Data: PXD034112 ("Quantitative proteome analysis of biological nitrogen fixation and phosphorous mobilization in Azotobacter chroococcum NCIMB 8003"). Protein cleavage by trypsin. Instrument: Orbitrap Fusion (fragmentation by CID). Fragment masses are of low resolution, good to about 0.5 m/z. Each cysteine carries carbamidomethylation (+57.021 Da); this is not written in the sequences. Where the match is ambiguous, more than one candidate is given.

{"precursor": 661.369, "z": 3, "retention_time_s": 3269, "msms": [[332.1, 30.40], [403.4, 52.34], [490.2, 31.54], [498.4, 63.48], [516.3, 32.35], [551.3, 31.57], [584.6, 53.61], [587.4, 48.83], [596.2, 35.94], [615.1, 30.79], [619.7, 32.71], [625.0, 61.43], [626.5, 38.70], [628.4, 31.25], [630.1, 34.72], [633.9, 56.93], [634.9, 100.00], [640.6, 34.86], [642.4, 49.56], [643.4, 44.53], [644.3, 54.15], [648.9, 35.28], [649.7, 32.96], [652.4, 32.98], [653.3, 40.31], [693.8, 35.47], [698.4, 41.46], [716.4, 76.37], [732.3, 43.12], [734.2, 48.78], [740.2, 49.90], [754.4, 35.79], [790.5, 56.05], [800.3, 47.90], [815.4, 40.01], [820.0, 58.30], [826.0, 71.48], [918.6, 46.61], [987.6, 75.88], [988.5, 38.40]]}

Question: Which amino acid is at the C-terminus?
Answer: Lysine, symbol K.

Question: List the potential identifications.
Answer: LARENGIQLGDVEAIAGQK (confidence 99%)

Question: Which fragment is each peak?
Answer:
y7: 716.4
y10: 987.6
b16(2+): 826.0
b9(2+): 498.4
b12(2+): 633.9
b15(2+): 790.5
b11(2+): 584.6
y4: 403.4
y6: 587.4
b14(2+): 734.2
b18(2+): 918.6
b13(2+): 698.4
y8: 815.4
y10 M+1: 988.5
b7: 754.4
y5: 516.3
y12(2+): 615.1
y3: 332.1

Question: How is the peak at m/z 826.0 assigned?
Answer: The identity of the m/z 826.0 peak is b16(2+): the first 16 residues (LARENGIQLGDVEAIA), charge 2+.

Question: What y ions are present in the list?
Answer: y3, y4, y5, y6, y7, y8, y10 and y12.

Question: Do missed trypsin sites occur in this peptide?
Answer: 1, on the C-terminal side of R3.

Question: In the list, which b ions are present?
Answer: b7, b9, b11, b12, b13, b14, b15, b16 and b18.